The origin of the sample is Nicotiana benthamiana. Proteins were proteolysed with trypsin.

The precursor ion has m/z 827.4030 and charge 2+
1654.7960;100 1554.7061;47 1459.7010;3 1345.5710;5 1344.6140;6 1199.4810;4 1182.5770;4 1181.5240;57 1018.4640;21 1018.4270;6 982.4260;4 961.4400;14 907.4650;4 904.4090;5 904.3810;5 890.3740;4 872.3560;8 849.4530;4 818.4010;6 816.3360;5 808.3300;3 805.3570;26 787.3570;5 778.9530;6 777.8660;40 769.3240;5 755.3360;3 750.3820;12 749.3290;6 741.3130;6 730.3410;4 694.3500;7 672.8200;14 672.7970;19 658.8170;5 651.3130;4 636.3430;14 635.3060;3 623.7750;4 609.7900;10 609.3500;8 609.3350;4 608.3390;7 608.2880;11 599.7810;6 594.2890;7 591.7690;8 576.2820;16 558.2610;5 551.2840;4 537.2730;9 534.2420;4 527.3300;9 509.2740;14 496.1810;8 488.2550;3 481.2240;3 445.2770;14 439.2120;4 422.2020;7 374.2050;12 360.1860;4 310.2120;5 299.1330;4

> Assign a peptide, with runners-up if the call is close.
  VPLYYGGVGGDHEYK [near certain]

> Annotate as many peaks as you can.
310.2120  b3
374.2050  internal-PLY
439.2120  y3
481.2240  y9++
537.2730  internal-PLYY
558.2610  y4-H2O
576.2820  y4
594.2890  internal-PLYYG
608.2880  b12++
636.3430  b5
651.3130  internal-PLYYGG
672.7970  y12++
672.8200  b13++
750.3820  b7
777.8660  y14++
805.3570  y7
818.4010  prec-H2O++
849.4530  b8
904.4090  y8
961.4400  y9
1018.4640  y10
1181.5240  y11
1344.6140  b13
1554.7061  y14

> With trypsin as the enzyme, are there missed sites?
None were missed.

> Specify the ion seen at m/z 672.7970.
m/z 672.7970 represents y12++, namely the last 12 residues (YYGGVGGDHEYK), charge 2+.